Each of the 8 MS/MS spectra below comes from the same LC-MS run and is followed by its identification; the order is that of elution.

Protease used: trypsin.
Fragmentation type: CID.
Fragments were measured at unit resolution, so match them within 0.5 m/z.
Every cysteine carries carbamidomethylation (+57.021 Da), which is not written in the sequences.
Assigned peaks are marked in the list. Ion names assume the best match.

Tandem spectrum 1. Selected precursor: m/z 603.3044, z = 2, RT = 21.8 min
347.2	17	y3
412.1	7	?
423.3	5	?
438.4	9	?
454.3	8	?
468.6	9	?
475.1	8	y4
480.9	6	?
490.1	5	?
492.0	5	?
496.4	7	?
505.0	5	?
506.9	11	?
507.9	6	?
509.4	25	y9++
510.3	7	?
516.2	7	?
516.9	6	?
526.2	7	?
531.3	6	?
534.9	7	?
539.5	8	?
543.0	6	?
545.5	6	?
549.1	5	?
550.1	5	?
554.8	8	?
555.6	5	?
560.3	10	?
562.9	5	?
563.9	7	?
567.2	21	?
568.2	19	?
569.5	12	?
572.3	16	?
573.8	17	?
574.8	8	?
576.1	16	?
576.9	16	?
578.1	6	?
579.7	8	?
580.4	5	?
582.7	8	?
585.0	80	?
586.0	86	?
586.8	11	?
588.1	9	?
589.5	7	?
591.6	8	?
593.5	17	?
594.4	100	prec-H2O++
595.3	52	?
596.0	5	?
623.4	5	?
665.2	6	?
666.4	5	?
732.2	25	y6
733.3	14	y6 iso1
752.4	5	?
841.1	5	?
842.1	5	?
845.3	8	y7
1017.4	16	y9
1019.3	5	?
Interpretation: STGDLQEQTVK (confidence 0.98)
Theoretical neutral mass: 1204.5935 Da
Precursor mass error: +0.6 ppm
Measured neutral mass: 1204.594 Da
Residues whose order the peaks leave open: S1-T2, G3-D4, Q6-E7, T9-K11

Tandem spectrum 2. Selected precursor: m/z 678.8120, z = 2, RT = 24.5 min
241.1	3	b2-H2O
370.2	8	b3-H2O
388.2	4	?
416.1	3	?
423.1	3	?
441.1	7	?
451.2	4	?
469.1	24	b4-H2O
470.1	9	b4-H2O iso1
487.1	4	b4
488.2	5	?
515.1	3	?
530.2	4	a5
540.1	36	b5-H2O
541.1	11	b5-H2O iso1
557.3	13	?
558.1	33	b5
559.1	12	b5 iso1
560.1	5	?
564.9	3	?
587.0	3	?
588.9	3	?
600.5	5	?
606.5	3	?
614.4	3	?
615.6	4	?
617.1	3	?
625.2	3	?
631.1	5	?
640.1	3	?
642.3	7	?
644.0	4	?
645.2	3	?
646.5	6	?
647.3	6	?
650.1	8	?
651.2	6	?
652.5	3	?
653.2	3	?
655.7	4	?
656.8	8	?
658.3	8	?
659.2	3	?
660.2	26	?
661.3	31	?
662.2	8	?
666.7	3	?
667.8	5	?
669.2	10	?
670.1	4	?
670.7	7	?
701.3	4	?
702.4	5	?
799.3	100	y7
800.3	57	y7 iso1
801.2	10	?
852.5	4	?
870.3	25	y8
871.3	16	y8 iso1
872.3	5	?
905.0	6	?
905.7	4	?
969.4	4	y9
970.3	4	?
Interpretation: EEEVAPPAEEEK (confidence 0.90)
Theoretical neutral mass: 1355.6093 Da
Precursor mass error: +0.1 ppm
Measured neutral mass: 1355.609 Da
Residues whose order the peaks leave open: P6-K12

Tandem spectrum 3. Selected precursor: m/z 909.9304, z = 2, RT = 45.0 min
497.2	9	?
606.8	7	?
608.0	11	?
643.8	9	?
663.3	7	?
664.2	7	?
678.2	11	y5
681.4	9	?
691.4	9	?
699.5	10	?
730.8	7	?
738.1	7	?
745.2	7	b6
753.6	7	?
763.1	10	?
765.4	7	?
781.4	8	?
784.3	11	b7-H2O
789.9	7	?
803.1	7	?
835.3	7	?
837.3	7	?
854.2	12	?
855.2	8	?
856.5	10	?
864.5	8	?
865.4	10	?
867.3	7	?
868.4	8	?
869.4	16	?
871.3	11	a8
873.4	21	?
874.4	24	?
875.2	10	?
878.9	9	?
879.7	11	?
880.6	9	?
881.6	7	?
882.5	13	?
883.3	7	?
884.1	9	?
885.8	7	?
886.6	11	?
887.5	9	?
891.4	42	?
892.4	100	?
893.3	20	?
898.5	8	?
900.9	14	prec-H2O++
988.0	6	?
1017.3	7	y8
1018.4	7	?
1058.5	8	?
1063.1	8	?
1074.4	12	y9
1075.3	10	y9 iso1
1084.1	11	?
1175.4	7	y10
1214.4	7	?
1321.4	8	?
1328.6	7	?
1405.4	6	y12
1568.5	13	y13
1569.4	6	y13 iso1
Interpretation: IHYETTGPEIWEDTK (confidence 0.90)
Theoretical neutral mass: 1817.8472 Da
Precursor mass error: -0.5 ppm
Measured neutral mass: 1817.846 Da
Residues whose order the peaks leave open: I1-H2, E4-T5, P8-I10, W11-K15

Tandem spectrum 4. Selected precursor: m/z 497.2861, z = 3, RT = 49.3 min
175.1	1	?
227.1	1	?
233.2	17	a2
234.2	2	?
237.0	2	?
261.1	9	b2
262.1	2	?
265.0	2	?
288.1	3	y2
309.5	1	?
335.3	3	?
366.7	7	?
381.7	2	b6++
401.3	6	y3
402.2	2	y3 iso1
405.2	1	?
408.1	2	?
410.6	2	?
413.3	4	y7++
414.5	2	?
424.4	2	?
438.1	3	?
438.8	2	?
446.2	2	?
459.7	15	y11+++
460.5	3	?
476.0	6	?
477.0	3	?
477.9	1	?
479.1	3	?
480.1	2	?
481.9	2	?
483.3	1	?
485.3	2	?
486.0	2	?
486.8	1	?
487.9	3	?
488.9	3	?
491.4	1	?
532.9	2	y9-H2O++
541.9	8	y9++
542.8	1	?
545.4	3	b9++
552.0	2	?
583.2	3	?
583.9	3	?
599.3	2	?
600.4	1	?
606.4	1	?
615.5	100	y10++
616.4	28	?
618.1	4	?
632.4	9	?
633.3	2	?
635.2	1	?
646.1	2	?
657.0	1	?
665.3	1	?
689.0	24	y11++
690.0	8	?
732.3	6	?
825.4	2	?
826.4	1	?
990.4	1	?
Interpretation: LFM(ox)EKPEVVLLR (confidence 0.99)
Theoretical neutral mass: 1488.8374 Da
Precursor mass error: -0.6 ppm
Measured neutral mass: 1488.836 Da
Residues whose order the peaks leave open: E4-K5, E7-V9, L11-R12

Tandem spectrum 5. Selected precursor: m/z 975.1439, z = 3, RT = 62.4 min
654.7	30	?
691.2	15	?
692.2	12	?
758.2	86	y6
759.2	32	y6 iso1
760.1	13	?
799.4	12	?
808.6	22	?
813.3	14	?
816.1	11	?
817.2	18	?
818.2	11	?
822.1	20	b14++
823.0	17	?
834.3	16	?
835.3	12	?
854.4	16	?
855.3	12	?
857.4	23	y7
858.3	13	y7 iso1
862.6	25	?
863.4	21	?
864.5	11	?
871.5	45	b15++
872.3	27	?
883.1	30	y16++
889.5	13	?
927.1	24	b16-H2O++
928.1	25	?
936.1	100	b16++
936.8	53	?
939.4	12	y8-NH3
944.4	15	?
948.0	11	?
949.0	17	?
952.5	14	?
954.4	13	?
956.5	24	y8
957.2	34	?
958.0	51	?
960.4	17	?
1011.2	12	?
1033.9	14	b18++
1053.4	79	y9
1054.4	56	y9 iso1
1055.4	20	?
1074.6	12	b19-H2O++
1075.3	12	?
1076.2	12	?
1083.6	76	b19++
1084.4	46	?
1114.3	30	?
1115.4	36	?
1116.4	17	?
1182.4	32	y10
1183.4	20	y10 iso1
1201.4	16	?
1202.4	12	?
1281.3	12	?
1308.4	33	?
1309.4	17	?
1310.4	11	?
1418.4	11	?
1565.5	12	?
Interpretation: FNQPIFHCNNISGLVEPVVPENENR (confidence 0.90)
Theoretical neutral mass: 2922.4083 Da
Precursor mass error: +0.5 ppm
Measured neutral mass: 2922.410 Da
Residues whose order the peaks leave open: F1-N9, N10-L14, P20-R25

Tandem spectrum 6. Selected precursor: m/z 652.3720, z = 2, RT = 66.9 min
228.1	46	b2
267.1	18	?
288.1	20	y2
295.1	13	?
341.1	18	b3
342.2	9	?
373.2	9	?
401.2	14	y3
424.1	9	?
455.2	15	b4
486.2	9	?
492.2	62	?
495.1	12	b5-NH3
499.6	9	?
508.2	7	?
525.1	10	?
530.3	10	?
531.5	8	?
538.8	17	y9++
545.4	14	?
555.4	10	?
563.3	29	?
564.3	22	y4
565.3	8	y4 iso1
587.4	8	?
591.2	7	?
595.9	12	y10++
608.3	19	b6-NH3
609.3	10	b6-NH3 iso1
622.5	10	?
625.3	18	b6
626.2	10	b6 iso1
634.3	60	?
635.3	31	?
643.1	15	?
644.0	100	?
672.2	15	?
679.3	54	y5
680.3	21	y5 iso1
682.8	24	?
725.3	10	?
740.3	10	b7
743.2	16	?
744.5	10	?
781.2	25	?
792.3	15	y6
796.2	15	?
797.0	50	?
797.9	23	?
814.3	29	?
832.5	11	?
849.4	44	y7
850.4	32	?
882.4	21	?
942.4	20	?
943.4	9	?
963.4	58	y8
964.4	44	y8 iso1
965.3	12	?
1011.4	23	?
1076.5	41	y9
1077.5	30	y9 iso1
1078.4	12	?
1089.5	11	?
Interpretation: ININGIDYILR (confidence 0.99)
Theoretical neutral mass: 1302.7296 Da
Precursor mass error: -0.1 ppm
Measured neutral mass: 1302.729 Da
Residues whose order the peaks leave open: L10-R11

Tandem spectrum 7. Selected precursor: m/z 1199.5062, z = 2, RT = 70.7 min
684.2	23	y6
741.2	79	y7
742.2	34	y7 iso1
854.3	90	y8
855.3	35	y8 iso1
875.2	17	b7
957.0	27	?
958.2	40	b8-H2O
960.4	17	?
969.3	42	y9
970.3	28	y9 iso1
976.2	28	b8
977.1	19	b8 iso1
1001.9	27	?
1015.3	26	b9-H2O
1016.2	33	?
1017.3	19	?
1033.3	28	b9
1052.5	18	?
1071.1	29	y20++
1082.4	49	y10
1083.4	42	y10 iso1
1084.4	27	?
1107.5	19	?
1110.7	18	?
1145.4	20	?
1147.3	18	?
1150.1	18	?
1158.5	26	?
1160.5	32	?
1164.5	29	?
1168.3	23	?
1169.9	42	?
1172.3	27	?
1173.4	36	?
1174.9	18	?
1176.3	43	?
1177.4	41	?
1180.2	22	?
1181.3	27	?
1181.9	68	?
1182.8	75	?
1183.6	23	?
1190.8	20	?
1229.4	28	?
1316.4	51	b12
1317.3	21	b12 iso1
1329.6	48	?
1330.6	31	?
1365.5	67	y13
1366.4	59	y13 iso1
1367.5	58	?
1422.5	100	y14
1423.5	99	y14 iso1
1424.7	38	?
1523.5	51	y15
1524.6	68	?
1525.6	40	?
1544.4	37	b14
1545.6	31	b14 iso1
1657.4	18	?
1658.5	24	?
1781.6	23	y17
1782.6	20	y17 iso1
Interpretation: WADEDEETGPADLDLGGMDFSK (confidence 0.90)
Theoretical neutral mass: 2396.9955 Da
Precursor mass error: +1.0 ppm
Measured neutral mass: 2396.998 Da
Residues whose order the peaks leave open: W1-A2, D3-D5, P10-D12, G17-K22

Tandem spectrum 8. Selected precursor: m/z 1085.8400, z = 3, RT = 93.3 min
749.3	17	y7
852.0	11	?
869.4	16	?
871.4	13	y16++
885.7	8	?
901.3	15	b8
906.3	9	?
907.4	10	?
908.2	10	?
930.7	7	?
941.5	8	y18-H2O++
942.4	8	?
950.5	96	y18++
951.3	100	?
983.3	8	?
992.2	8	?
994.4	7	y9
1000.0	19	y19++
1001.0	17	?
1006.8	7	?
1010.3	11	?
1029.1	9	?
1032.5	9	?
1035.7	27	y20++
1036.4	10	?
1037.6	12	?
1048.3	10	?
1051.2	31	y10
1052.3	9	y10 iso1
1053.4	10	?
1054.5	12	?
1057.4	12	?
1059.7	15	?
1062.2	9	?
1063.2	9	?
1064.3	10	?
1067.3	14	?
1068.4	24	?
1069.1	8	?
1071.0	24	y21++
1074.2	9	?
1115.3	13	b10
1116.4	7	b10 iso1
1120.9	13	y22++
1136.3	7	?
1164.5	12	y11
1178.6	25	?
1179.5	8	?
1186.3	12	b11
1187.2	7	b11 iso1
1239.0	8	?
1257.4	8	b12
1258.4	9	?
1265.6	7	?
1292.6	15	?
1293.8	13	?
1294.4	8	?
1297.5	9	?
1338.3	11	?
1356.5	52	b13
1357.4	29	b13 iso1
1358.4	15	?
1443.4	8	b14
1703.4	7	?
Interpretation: EVEDSELVDVAAVSAGNNYEIGNMIAEAMSK (confidence 0.90)
Theoretical neutral mass: 3254.4959 Da
Precursor mass error: +0.7 ppm
Measured neutral mass: 3254.498 Da
Residues whose order the peaks leave open: E1-V8, G16-E20, N23-M24, I25-K31